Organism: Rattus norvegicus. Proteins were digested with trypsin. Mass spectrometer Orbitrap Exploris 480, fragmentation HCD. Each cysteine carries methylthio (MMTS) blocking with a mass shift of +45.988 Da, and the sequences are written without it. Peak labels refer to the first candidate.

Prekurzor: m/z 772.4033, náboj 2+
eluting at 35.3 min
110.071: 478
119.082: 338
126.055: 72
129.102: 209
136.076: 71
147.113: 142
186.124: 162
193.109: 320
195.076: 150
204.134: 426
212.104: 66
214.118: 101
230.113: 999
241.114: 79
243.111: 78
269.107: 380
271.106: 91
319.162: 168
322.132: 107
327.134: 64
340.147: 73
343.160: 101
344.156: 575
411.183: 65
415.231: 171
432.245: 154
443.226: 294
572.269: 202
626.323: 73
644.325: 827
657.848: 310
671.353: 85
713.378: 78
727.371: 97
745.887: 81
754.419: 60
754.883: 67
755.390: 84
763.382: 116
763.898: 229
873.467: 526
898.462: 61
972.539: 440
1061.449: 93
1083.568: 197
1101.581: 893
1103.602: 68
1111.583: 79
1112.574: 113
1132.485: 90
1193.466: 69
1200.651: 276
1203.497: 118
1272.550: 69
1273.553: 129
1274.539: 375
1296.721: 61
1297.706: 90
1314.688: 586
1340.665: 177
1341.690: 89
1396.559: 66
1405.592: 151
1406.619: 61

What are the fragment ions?
147.113 is y1+ +K; 204.134 is y2+ +G; 319.162 is y3+ +D; 432.245 is y4+ +I; 644.325 is y6+ +PD; 873.467 is y8+ +TK; 972.539 is y9+ +V; 1101.581 is y10+ +E; 1200.651 is y11+ +V; 1314.688 is y12+ +N; 657.848 is y12++; 230.113 is b2+ +TQ; 344.156 is b3+ +N; 443.226 is b4+ +V; 572.269 is b5+ +E; 1340.665 is b12+; 129.102 is y1-H2O+; 186.124 is y2-H2O+; 754.419 is y7-H2O+; 755.390 is y7-NH3+; 1083.568 is y10-H2O+; 212.104 is b2-H2O+; 327.134 is b3-NH3+; 415.231 is a4+; 214.118 is int. NV; 243.111 is int. QN; 343.160 is int. NVE

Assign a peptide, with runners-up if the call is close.
TQNVEVTKPDIDGK (prob. 0.99)

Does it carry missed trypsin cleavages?
Missed sites: 0.

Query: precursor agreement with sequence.
By calculation the m/z is 772.4018, which means an error of +2.0 ppm.

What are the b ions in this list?
b2, b3, b4, b5 and b12.